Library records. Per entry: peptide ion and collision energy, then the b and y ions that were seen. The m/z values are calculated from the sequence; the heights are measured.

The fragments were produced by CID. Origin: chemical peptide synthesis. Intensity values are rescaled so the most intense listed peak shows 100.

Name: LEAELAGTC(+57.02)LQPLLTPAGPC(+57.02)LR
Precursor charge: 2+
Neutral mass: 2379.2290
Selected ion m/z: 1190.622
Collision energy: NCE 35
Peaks
mass_to_charge 443.214, intensity 1, ion b4+
mass_to_charge 448.234, intensity 1, ion y3+
mass_to_charge 545.286, intensity 3, ion y4+
mass_to_charge 556.298, intensity 1, ion b5+
mass_to_charge 602.308, intensity 7, ion y5+
mass_to_charge 627.335, intensity 5, ion b6+
mass_to_charge 661.866, intensity 1, ion y12++
mass_to_charge 673.345, intensity 2, ion y6+
mass_to_charge 684.356, intensity 3, ion b7+
mass_to_charge 718.408, intensity 1, ion y13++
mass_to_charge 770.398, intensity 100, ion y7+
mass_to_charge 785.404, intensity 1, ion b8+
mass_to_charge 798.423, intensity 1, ion y14++
mass_to_charge 848.947, intensity 1, ion y15++
mass_to_charge 871.445, intensity 73, ion y8+
mass_to_charge 877.458, intensity 3, ion y16++
mass_to_charge 945.435, intensity 4, ion b9+
mass_to_charge 969.519, intensity 3, ion y18++
mass_to_charge 984.530, intensity 15, ion y9+
mass_to_charge 1034.040, intensity 3, ion y19++
mass_to_charge 1058.519, intensity 10, ion b10+
mass_to_charge 1069.558, intensity 2, ion y20++
mass_to_charge 1097.614, intensity 2, ion y10+
mass_to_charge 1134.080, intensity 1, ion y21++
mass_to_charge 1194.666, intensity 34, ion y11+
mass_to_charge 1283.630, intensity 1, ion b12+
mass_to_charge 1322.725, intensity 24, ion y12+
mass_to_charge 1396.714, intensity 8, ion b13+
mass_to_charge 1435.809, intensity 8, ion y13+
mass_to_charge 1509.798, intensity 25, ion b14+
mass_to_charge 1595.840, intensity 9, ion y14+
mass_to_charge 1610.846, intensity 33, ion b15+
mass_to_charge 1696.887, intensity 3, ion y15+
mass_to_charge 1707.899, intensity 1, ion b16+
mass_to_charge 1753.909, intensity 19, ion y16+
mass_to_charge 1778.936, intensity 9, ion b17+
mass_to_charge 1824.946, intensity 6, ion y17+
mass_to_charge 1835.957, intensity 5, ion b18+
mass_to_charge 1933.010, intensity 1, ion b19+

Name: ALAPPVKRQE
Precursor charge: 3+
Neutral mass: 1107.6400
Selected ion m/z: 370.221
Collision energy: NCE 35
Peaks
mass_to_charge 148.060, intensity 1, ion y1+
mass_to_charge 185.128, intensity 10, ion b2+
mass_to_charge 256.166, intensity 2, ion b3+
mass_to_charge 276.119, intensity 1, ion y2+
mass_to_charge 280.661, intensity 1, ion y4++
mass_to_charge 330.195, intensity 1, ion y5++
mass_to_charge 339.221, intensity 1, ion b7++
mass_to_charge 353.218, intensity 1, ion b4+
mass_to_charge 378.722, intensity 1, ion y6++
mass_to_charge 417.271, intensity 1, ion b8++
mass_to_charge 427.248, intensity 14, ion y7++
mass_to_charge 432.220, intensity 1, ion y3+
mass_to_charge 450.271, intensity 1, ion b5+
mass_to_charge 462.767, intensity 100, ion y8++
mass_to_charge 481.301, intensity 1, ion b9++
mass_to_charge 519.309, intensity 4, ion y9++
mass_to_charge 549.340, intensity 1, ion b6+
mass_to_charge 560.315, intensity 1, ion y4+
mass_to_charge 659.383, intensity 1, ion y5+
mass_to_charge 677.434, intensity 1, ion b7+
mass_to_charge 756.436, intensity 1, ion y6+
mass_to_charge 853.489, intensity 1, ion y7+

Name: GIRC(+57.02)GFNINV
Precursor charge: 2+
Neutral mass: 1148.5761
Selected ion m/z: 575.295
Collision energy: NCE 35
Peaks
mass_to_charge 171.113, intensity 1, ion b2+
mass_to_charge 232.129, intensity 38, ion y2+
mass_to_charge 327.214, intensity 13, ion b3+
mass_to_charge 345.213, intensity 8, ion y3+
mass_to_charge 346.171, intensity 2, ion b6++
mass_to_charge 403.192, intensity 4, ion b7++
mass_to_charge 459.734, intensity 31, ion b8++
mass_to_charge 487.245, intensity 6, ion b4+
mass_to_charge 490.243, intensity 5, ion y8++
mass_to_charge 516.756, intensity 89, ion b9++
mass_to_charge 544.266, intensity 18, ion b5+
mass_to_charge 546.785, intensity 2, ion y9++
mass_to_charge 606.325, intensity 2, ion y5+
mass_to_charge 663.346, intensity 2, ion y6+
mass_to_charge 691.334, intensity 19, ion b6+
mass_to_charge 805.377, intensity 24, ion b7+
mass_to_charge 823.377, intensity 11, ion y7+
mass_to_charge 918.461, intensity 100, ion b8+
mass_to_charge 979.478, intensity 5, ion y8+
mass_to_charge 1032.504, intensity 2, ion b9+

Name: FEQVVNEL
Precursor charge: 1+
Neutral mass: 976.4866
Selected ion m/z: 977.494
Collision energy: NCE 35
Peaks
mass_to_charge 277.118, intensity 1, ion b2+
mass_to_charge 375.187, intensity 1, ion y3+
mass_to_charge 405.177, intensity 14, ion b3+
mass_to_charge 474.256, intensity 5, ion y4+
mass_to_charge 504.245, intensity 25, ion b4+
mass_to_charge 573.324, intensity 6, ion y5+
mass_to_charge 603.314, intensity 46, ion b5+
mass_to_charge 701.383, intensity 12, ion y6+
mass_to_charge 717.357, intensity 18, ion b6+
mass_to_charge 830.425, intensity 2, ion y7+
mass_to_charge 846.399, intensity 100, ion b7+

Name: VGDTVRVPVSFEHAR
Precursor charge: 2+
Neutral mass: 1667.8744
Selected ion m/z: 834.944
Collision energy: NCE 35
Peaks
mass_to_charge 246.156, intensity 1, ion y2+
mass_to_charge 272.124, intensity 3, ion b3+
mass_to_charge 364.208, intensity 1, ion b7++
mass_to_charge 373.172, intensity 1, ion b4+
mass_to_charge 383.215, intensity 13, ion y3+
mass_to_charge 412.735, intensity 1, ion b8++
mass_to_charge 423.217, intensity 1, ion y7++
mass_to_charge 462.269, intensity 1, ion b9++
mass_to_charge 471.743, intensity 1, ion y8++
mass_to_charge 472.240, intensity 4, ion b5+
mass_to_charge 512.258, intensity 2, ion y4+
mass_to_charge 521.277, intensity 1, ion y9++
mass_to_charge 579.319, intensity 1, ion b11++
mass_to_charge 599.328, intensity 2, ion y10++
mass_to_charge 628.341, intensity 14, ion b6+
mass_to_charge 648.862, intensity 6, ion y11++
mass_to_charge 659.326, intensity 3, ion y5+
mass_to_charge 699.386, intensity 100, ion y12++
mass_to_charge 712.370, intensity 6, ion b13++
mass_to_charge 727.410, intensity 7, ion b7+
mass_to_charge 746.358, intensity 5, ion y6+
mass_to_charge 747.889, intensity 9, ion b14++
mass_to_charge 756.900, intensity 9, ion y13++
mass_to_charge 785.410, intensity 2, ion y14++
mass_to_charge 845.426, intensity 2, ion y7+
mass_to_charge 923.531, intensity 2, ion b9+
mass_to_charge 942.479, intensity 40, ion y8+
mass_to_charge 1010.563, intensity 2, ion b10+
mass_to_charge 1041.548, intensity 17, ion y9+
mass_to_charge 1157.631, intensity 3, ion b11+
mass_to_charge 1197.649, intensity 2, ion y10+
mass_to_charge 1286.674, intensity 25, ion b12+
mass_to_charge 1296.717, intensity 1, ion y11+
mass_to_charge 1397.765, intensity 1, ion y12+
mass_to_charge 1423.733, intensity 2, ion b13+
mass_to_charge 1494.770, intensity 8, ion b14+
mass_to_charge 1512.792, intensity 3, ion y13+

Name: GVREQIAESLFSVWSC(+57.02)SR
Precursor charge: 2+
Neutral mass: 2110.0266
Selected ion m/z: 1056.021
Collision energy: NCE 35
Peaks
mass_to_charge 313.198, intensity 5, ion b3+
mass_to_charge 422.182, intensity 5, ion y3+
mass_to_charge 442.241, intensity 13, ion b4+
mass_to_charge 485.751, intensity 2, ion b9++
mass_to_charge 509.214, intensity 16, ion y4+
mass_to_charge 542.293, intensity 7, ion b10++
mass_to_charge 570.299, intensity 10, ion b5+
mass_to_charge 571.277, intensity 7, ion y9++
mass_to_charge 659.344, intensity 2, ion b12++
mass_to_charge 679.314, intensity 8, ion y11++
mass_to_charge 683.383, intensity 10, ion b6+
mass_to_charge 695.293, intensity 32, ion y5+
mass_to_charge 754.421, intensity 21, ion b7+
mass_to_charge 771.375, intensity 2, ion y13++
mass_to_charge 794.361, intensity 14, ion y6+
mass_to_charge 845.433, intensity 4, ion b15++
mass_to_charge 881.393, intensity 32, ion y7+
mass_to_charge 883.463, intensity 76, ion b8+
mass_to_charge 899.925, intensity 4, ion y15++
mass_to_charge 925.449, intensity 7, ion b16++
mass_to_charge 968.965, intensity 5, ion b17++
mass_to_charge 970.495, intensity 17, ion b9+
mass_to_charge 977.976, intensity 8, ion y16++
mass_to_charge 1027.510, intensity 9, ion y17++
mass_to_charge 1028.462, intensity 38, ion y8+
mass_to_charge 1083.579, intensity 13, ion b10+
mass_to_charge 1141.546, intensity 19, ion y9+
mass_to_charge 1228.578, intensity 100, ion y10+
mass_to_charge 1230.648, intensity 51, ion b11+
mass_to_charge 1317.680, intensity 14, ion b12+
mass_to_charge 1357.620, intensity 28, ion y11+
mass_to_charge 1416.748, intensity 37, ion b13+
mass_to_charge 1428.658, intensity 51, ion y12+
mass_to_charge 1541.742, intensity 20, ion y13+
mass_to_charge 1602.828, intensity 16, ion b14+
mass_to_charge 1669.800, intensity 14, ion y14+
mass_to_charge 1689.859, intensity 6, ion b15+
mass_to_charge 1798.843, intensity 14, ion y15+
mass_to_charge 1849.890, intensity 2, ion b16+
mass_to_charge 1936.922, intensity 6, ion b17+
mass_to_charge 1954.944, intensity 6, ion y16+

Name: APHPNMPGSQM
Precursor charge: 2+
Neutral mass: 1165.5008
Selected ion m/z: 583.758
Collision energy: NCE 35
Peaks
mass_to_charge 169.097, intensity 1, ion b2+
mass_to_charge 259.130, intensity 1, ion b5++
mass_to_charge 278.117, intensity 2, ion y2+
mass_to_charge 306.156, intensity 2, ion b3+
mass_to_charge 365.149, intensity 2, ion y3+
mass_to_charge 373.176, intensity 1, ion b7++
mass_to_charge 403.209, intensity 1, ion b4+
mass_to_charge 422.170, intensity 1, ion y4+
mass_to_charge 445.203, intensity 3, ion b9++
mass_to_charge 509.232, intensity 100, ion b10++
mass_to_charge 517.252, intensity 3, ion b5+
mass_to_charge 519.223, intensity 25, ion y5+
mass_to_charge 548.239, intensity 3, ion y10++
mass_to_charge 648.292, intensity 21, ion b6+
mass_to_charge 650.264, intensity 2, ion y6+
mass_to_charge 745.345, intensity 1, ion b7+
mass_to_charge 764.307, intensity 1, ion y7+
mass_to_charge 802.366, intensity 2, ion b8+
mass_to_charge 861.359, intensity 1, ion y8+
mass_to_charge 889.398, intensity 5, ion b9+
mass_to_charge 998.418, intensity 1, ion y9+
mass_to_charge 1017.457, intensity 6, ion b10+

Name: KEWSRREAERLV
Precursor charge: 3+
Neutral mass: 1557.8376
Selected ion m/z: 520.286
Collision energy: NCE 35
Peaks
mass_to_charge 231.170, intensity 4, ion y2+
mass_to_charge 258.145, intensity 3, ion b2+
mass_to_charge 266.132, intensity 1, ion b4++
mass_to_charge 294.179, intensity 2, ion y5++
mass_to_charge 344.182, intensity 2, ion b5++
mass_to_charge 358.701, intensity 3, ion y6++
mass_to_charge 387.271, intensity 15, ion y3+
mass_to_charge 422.233, intensity 25, ion b6++
mass_to_charge 436.751, intensity 24, ion y7++
mass_to_charge 444.224, intensity 73, ion b3+
mass_to_charge 486.754, intensity 25, ion b7++
mass_to_charge 514.802, intensity 100, ion y8++
mass_to_charge 516.314, intensity 1, ion y4+
mass_to_charge 531.256, intensity 3, ion b4+
mass_to_charge 558.318, intensity 7, ion y9++
mass_to_charge 586.794, intensity 14, ion b9++
mass_to_charge 587.351, intensity 38, ion y5+
mass_to_charge 651.357, intensity 46, ion y10++
mass_to_charge 664.845, intensity 4, ion b10++
mass_to_charge 687.357, intensity 14, ion b5+
mass_to_charge 715.879, intensity 20, ion y11++
mass_to_charge 716.394, intensity 41, ion y6+
mass_to_charge 721.387, intensity 24, ion b11++
mass_to_charge 872.495, intensity 1, ion y7+
mass_to_charge 1028.596, intensity 1, ion y8+
mass_to_charge 1043.538, intensity 1, ion b8+

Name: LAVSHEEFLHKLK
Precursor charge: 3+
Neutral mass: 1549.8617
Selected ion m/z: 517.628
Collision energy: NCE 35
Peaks
mass_to_charge 147.113, intensity 1, ion y1+
mass_to_charge 185.128, intensity 8, ion b2+
mass_to_charge 260.197, intensity 1, ion y2+
mass_to_charge 263.179, intensity 1, ion y4++
mass_to_charge 284.197, intensity 2, ion b3+
mass_to_charge 319.169, intensity 1, ion b6++
mass_to_charge 319.721, intensity 1, ion y5++
mass_to_charge 371.229, intensity 1, ion b4+
mass_to_charge 383.690, intensity 1, ion b7++
mass_to_charge 388.292, intensity 2, ion y3+
mass_to_charge 393.255, intensity 5, ion y6++
mass_to_charge 457.777, intensity 3, ion y7++
mass_to_charge 508.288, intensity 5, ion b5+
mass_to_charge 513.766, intensity 1, ion b9++
mass_to_charge 522.298, intensity 1, ion y8++
mass_to_charge 525.351, intensity 4, ion y4+
mass_to_charge 582.296, intensity 4, ion b10++
mass_to_charge 590.827, intensity 5, ion y9++
mass_to_charge 634.343, intensity 33, ion y10++
mass_to_charge 637.330, intensity 2, ion b6+
mass_to_charge 638.435, intensity 3, ion y5+
mass_to_charge 646.343, intensity 5, ion b11++
mass_to_charge 683.878, intensity 100, ion y11++
mass_to_charge 702.885, intensity 4, ion b12++
mass_to_charge 719.396, intensity 35, ion y12++
mass_to_charge 766.373, intensity 3, ion b7+
mass_to_charge 785.503, intensity 1, ion y6+
mass_to_charge 913.441, intensity 3, ion b8+
mass_to_charge 914.546, intensity 2, ion y7+
mass_to_charge 1026.526, intensity 1, ion b9+
mass_to_charge 1043.588, intensity 1, ion y8+
mass_to_charge 1163.584, intensity 1, ion b10+
mass_to_charge 1180.647, intensity 1, ion y9+
mass_to_charge 1267.679, intensity 1, ion y10+

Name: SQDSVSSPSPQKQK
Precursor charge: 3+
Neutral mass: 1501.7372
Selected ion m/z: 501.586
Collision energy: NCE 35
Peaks
mass_to_charge 147.113, intensity 1, ion y1+
mass_to_charge 216.098, intensity 8, ion b2+
mass_to_charge 266.166, intensity 1, ion y4++
mass_to_charge 275.171, intensity 1, ion y2+
mass_to_charge 314.692, intensity 1, ion y5++
mass_to_charge 331.125, intensity 2, ion b3+
mass_to_charge 358.208, intensity 1, ion y6++
mass_to_charge 403.266, intensity 1, ion y3+
mass_to_charge 406.735, intensity 2, ion y7++
mass_to_charge 418.157, intensity 1, ion b4+
mass_to_charge 450.251, intensity 1, ion y8++
mass_to_charge 493.767, intensity 4, ion y9++
mass_to_charge 517.225, intensity 1, ion b5+
mass_to_charge 531.325, intensity 1, ion y4+
mass_to_charge 543.301, intensity 5, ion y10++
mass_to_charge 586.817, intensity 13, ion y11++
mass_to_charge 604.257, intensity 1, ion b6+
mass_to_charge 628.378, intensity 1, ion y5+
mass_to_charge 644.331, intensity 100, ion y12++
mass_to_charge 678.823, intensity 1, ion b13++
mass_to_charge 691.289, intensity 1, ion b7+
mass_to_charge 708.360, intensity 1, ion y13++
mass_to_charge 715.410, intensity 1, ion y6+
mass_to_charge 812.462, intensity 1, ion y7+
mass_to_charge 875.374, intensity 1, ion b9+
mass_to_charge 899.495, intensity 1, ion y8+
mass_to_charge 986.527, intensity 1, ion y9+
mass_to_charge 1100.485, intensity 1, ion b11+
mass_to_charge 1228.580, intensity 1, ion b12+

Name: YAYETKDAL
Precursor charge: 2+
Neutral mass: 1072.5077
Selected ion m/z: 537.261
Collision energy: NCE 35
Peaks
mass_to_charge 203.139, intensity 2, ion y2+
mass_to_charge 223.634, intensity 1, ion y4++
mass_to_charge 235.108, intensity 37, ion b2+
mass_to_charge 274.158, intensity 1, ion y5++
mass_to_charge 318.166, intensity 1, ion y3+
mass_to_charge 378.682, intensity 1, ion b6++
mass_to_charge 398.171, intensity 13, ion b3+
mass_to_charge 420.211, intensity 29, ion y7++
mass_to_charge 436.195, intensity 3, ion b7++
mass_to_charge 446.261, intensity 9, ion y4+
mass_to_charge 455.729, intensity 1, ion y8++
mass_to_charge 471.714, intensity 15, ion b8++
mass_to_charge 527.214, intensity 11, ion b4+
mass_to_charge 547.309, intensity 28, ion y5+
mass_to_charge 628.261, intensity 4, ion b5+
mass_to_charge 676.351, intensity 33, ion y6+
mass_to_charge 756.356, intensity 3, ion b6+
mass_to_charge 839.415, intensity 100, ion y7+
mass_to_charge 871.383, intensity 6, ion b7+
mass_to_charge 910.452, intensity 8, ion y8+
mass_to_charge 942.420, intensity 26, ion b8+

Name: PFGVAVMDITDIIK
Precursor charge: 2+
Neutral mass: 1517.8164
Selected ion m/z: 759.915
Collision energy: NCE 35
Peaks
mass_to_charge 245.128, intensity 7, ion b2+
mass_to_charge 260.197, intensity 2, ion y2+
mass_to_charge 302.150, intensity 16, ion b3+
mass_to_charge 373.281, intensity 30, ion y3+
mass_to_charge 401.218, intensity 25, ion b4+
mass_to_charge 409.237, intensity 1, ion y7++
mass_to_charge 472.255, intensity 28, ion b5+
mass_to_charge 488.308, intensity 9, ion y4+
mass_to_charge 571.324, intensity 36, ion b6+
mass_to_charge 589.356, intensity 10, ion y5+
mass_to_charge 609.344, intensity 1, ion y11++
mass_to_charge 637.855, intensity 1, ion y12++
mass_to_charge 702.364, intensity 27, ion b7+
mass_to_charge 702.440, intensity 27, ion y6+
mass_to_charge 711.389, intensity 7, ion y13++
mass_to_charge 817.391, intensity 44, ion b8+
mass_to_charge 817.467, intensity 44, ion y7+
mass_to_charge 930.475, intensity 5, ion b9+
mass_to_charge 948.507, intensity 85, ion y8+
mass_to_charge 1031.523, intensity 6, ion b10+
mass_to_charge 1047.575, intensity 58, ion y9+
mass_to_charge 1118.613, intensity 100, ion y10+
mass_to_charge 1146.550, intensity 12, ion b11+
mass_to_charge 1217.681, intensity 7, ion y11+
mass_to_charge 1259.634, intensity 6, ion b12+
mass_to_charge 1274.702, intensity 39, ion y12+
mass_to_charge 1372.718, intensity 6, ion b13+
mass_to_charge 1421.771, intensity 3, ion y13+